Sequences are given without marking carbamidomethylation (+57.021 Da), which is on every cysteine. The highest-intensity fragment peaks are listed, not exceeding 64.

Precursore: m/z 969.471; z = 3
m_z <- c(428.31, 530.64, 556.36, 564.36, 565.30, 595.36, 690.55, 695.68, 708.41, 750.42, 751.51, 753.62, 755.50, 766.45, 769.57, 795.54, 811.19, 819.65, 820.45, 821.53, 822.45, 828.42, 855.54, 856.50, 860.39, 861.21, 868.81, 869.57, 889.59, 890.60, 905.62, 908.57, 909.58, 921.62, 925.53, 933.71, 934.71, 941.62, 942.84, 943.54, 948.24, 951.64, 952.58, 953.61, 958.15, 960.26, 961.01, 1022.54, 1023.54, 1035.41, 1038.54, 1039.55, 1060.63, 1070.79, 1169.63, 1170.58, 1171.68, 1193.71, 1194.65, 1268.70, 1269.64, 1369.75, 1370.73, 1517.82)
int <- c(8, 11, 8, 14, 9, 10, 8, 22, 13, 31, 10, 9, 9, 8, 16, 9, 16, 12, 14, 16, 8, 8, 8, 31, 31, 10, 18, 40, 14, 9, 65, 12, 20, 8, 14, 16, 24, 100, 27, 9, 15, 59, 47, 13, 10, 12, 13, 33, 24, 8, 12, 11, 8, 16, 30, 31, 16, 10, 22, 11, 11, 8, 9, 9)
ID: ATIGGRPVHVASQ[Deamidated]DFTVM[Oxidation]GGSAGETQSTK (0.25); else ATIGGRPVHVASQDFTVM[Oxidation]GGSAGETQ[Deamidated]STK (0.05)
Observed mass: 2905.391 Da
Peak annotations for the first candidate:
| m/z | ion |
|---|---|
| 530.64 | b11++ |
| 556.36 | b6 |
| 564.36 | y5 |
| 750.42 | y7 |
| 751.51 | y7 isotope |
| 769.57 | b15++ |
| 811.19 | b16-H2O++ |
| 821.53 | y8 |
| 822.45 | y8 isotope |
| 869.57 | b17++ |
| 889.59 | b9 |
| 890.60 | b9 isotope |
| 908.57 | y9 |
| 960.26 | y19++ |
| 1022.54 | y11 |
| 1023.54 | y11 isotope |
| 1035.41 | b21-NH3++ |
| 1169.63 | y12 |
| 1268.70 | y13 |
| 1269.64 | y13 isotope |
| 1369.75 | y14 |
| 1370.73 | y14 isotope |

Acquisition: The biological source of the sample is Cutibacterium granulosum DSM 20700. The digest was prepared with trypsin. Spectra were acquired by CID fragmentation; the instrument was Orbitrap Fusion Lumos. Fragments were measured at unit resolution, so match them within 0.5 m/z.